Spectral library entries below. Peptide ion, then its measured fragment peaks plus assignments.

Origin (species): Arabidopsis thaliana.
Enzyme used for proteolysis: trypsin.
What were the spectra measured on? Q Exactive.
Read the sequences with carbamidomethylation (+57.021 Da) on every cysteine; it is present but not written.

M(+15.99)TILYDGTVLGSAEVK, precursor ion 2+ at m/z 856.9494
334.184 / 6 a3 | 344.176 / 10 | 362.195 / 35 | 446.269 / 6 y4 | 475.267 / 8 b4 | 533.296 / 6 y5 | 590.320 / 21 y6 | 611.310 / 5 y12-NH3(2+) | 648.329 / 3 | 685.864 / 6 |
698.876 / 6 | 703.403 / 17 y7 | 707.882 / 50 | 781.411 / 4 | 802.455 / 7 | 827.438 / 4 | 830.400 / 3 | 847.455 / 3 | 848.449 / 7 | 852.432 / 4 |
889.452 / 3 | 903.518 / 4 y9 | 917.480 / 5 | 923.475 / 5 | 933.477 / 6 | 960.542 / 30 y10 | 965.494 / 4 | 993.460 / 6 | 1070.544 / 10 | 1075.568 / 53 y11 |
1151.586 / 8 | 1153.587 / 11 | 1171.595 / 9 | 1222.625 / 22 | 1238.631 / 100 y12 | 1333.713 / 10 y13-H2O | 1351.716 / 83 y13 | 1452.726 / 14 | 1464.808 / 15 y14 | 1469.748 / 29
Match confidence: very high, 99%